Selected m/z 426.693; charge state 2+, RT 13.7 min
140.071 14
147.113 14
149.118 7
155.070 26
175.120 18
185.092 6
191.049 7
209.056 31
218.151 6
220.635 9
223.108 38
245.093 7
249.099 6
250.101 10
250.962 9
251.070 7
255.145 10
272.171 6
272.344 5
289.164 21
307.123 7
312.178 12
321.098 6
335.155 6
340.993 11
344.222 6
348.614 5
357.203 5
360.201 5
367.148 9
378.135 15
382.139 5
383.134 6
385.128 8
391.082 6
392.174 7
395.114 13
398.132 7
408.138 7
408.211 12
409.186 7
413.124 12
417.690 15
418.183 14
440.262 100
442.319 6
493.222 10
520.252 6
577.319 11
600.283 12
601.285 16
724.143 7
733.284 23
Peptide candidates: {"C[Carbamidomethyl]DHPAPR": "80%"}
Precursor neutral mass: 851.371 Da
Identified fragments: [(440.262, "y4"), (289.164, "y5^2"), (175.120, "y1"), (417.690, "p-H2O^2"), (418.183, "p-NH3^2"), (395.114, "b3-H2O"), (413.124, "b3"), (577.319, "y5"), (255.145, "y2-NH3"), (220.635, "y4^2"), (385.128, "a3"), (272.171, "y2")]

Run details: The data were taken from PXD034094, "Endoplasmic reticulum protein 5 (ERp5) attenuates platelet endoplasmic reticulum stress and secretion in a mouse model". In terms of species, the sample is from Mus musculus. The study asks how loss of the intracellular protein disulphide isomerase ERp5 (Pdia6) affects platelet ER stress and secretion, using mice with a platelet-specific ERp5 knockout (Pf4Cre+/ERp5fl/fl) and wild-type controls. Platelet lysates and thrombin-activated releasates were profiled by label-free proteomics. Digest: trypsin. The instrument was Q Exactive HF, and the fragmentation method was HCD.